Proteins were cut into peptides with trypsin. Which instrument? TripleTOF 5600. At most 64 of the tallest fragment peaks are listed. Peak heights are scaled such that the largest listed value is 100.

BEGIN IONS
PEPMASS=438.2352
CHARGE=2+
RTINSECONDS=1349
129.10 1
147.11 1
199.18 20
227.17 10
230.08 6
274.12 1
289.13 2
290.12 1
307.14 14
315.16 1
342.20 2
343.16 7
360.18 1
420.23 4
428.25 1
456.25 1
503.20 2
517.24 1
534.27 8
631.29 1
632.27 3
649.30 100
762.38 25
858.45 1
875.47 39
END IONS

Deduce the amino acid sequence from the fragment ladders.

Neutral precursor mass: 874.456 Da, from m/z 438.2352 at charge 2+.

y series, read from the C-terminus, beginning at water plus a proton (19.018):
y1 147.11: +128.09 = K
y2 307.14: +160.03 = C(+57.02)
y3 420.23: +113.09 = L/I
y4 534.27: +114.04 = N
y5 649.30: +115.03 = D
y6 762.38: +113.08 = L/I
Final y -> MH+: 113.08 = L/I

In the b series, reading runs from the N-terminus and begins at a proton (1.007):
b2 227.17: +226.16 = perhaps L/I + L/I
b3 342.20: +115.03 = D
b4 456.25: +114.05 = N
Difference between MH+ less water and the last b ion: 401.20 = residues left unassigned

LIDNLC[Carbamidomethyl]K matches; calculated mass 874.458 Da. Caveat: nothing in these steps tells L from I.

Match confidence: confident, 99%
Identified fragments: 649.30 [y5], 875.47 [precursor], 762.38 [y6], 199.18 [a2], 307.14 [y2], 227.17 [b2], 534.27 [y4], 343.16 [int. IDN], 230.08 [int. DN], 420.23 [y3], 632.27 [y5-17], 289.13 [y2-18], 342.20 [b3], 147.11 [y1], 274.12 [int. LC[Carbamidomethyl]], 290.12 [y2-17], 428.25 [a4], 456.25 [b4], 631.29 [y5-18], 129.10 [y1-18], 517.24 [y4-17]